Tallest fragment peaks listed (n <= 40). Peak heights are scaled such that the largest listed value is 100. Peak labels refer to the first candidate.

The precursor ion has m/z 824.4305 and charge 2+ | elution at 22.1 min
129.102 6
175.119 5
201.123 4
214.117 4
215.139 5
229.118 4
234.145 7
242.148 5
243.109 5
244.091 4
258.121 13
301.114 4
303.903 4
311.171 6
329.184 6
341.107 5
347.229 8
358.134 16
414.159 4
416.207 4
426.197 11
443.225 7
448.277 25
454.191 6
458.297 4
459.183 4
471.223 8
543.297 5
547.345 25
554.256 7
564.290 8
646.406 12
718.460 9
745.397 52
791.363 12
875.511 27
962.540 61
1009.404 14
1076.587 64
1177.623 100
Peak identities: 234.145 y2, 347.229 y3, 448.277 y4, 547.345 y5, 646.406 y6, 875.511 y9, 962.540 y10, 1076.587 y11, 1177.623 y12, 243.109 b3, 358.134 b4, 471.223 b5, 129.102 y1-H2O, 341.107 b4-NH3, 454.191 b5-NH3, 554.256 b6-H2O, 443.225 a5, 201.123 VT internal, 215.139 LT internal, 229.118 DL internal, 242.148 AAV internal, 244.091 QD internal, 301.114 GQD internal, 311.171 LTN-H2O internal, 329.184 LTN internal
Top candidate: GGQDLTNSSAAVVTLSK
Posterior probability: 0.99
Not ruled out: none found
Bonds covered: 11 of 16; Source protein: Uncharacterized protein (PPAR00522_LOCUS5818, A0A7S0UYC4); Observed mass: 1646.846 Da

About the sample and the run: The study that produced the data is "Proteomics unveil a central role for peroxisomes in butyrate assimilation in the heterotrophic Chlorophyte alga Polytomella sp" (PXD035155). The analysed material came from Polytomella sp. SAG 198.80. The sample: strain: SAG 198.80; material: cells; medium: HAP medium with acetate (1 gC/L); time: exponential growth phase. enzyme=trypsin. Spectra were acquired on Q Exactive HF.